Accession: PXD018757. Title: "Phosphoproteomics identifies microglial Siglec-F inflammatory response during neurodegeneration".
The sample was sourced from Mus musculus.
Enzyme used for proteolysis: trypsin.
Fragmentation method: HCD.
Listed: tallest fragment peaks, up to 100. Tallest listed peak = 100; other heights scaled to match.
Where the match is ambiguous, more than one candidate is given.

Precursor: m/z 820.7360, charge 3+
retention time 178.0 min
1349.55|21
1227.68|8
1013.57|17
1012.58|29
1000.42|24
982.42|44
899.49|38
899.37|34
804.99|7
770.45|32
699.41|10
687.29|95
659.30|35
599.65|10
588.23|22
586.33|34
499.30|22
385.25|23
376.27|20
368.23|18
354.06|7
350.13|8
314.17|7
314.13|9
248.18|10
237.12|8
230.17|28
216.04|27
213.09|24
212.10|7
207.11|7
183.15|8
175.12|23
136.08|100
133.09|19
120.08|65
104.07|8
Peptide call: (+229.16)-DY(+79.97)VPDTYADVIEALSNPIR (confidence 99%)
Modifications: a TMT 6/10/11-plex tag on the N-terminus and phosphorylation on Y2
Formula: C104[13C]4H168N24[15N]O38P
Share of listed intensity explained: 79%
Bond coverage: 13 of 18
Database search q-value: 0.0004
Neutral mass: 2459.186 Da
Stretches of unproven order: D1-Y2, P4-D5, Y7-D9, P17-I18
Fragment matches:
m/z 136.08: imm Y
m/z 175.12: y1
m/z 212.10: int. NP
m/z 213.09: int. PD
m/z 216.04: imm Y(ph)
m/z 230.17: intact tag
m/z 314.13: int. PDT
m/z 314.17: int. IEA
m/z 350.13: int. YAD
m/z 368.23: y3-NH3
m/z 385.25: y3
m/z 499.30: y4
m/z 586.33: y5
m/z 588.23: b2
m/z 659.30: a3
m/z 687.29: b3
m/z 699.41: y6
m/z 770.45: y7
m/z 899.37: b5
m/z 899.49: y8
m/z 982.42: b6-H2O
m/z 1000.42: b6
m/z 1012.58: y9
m/z 1349.55: b9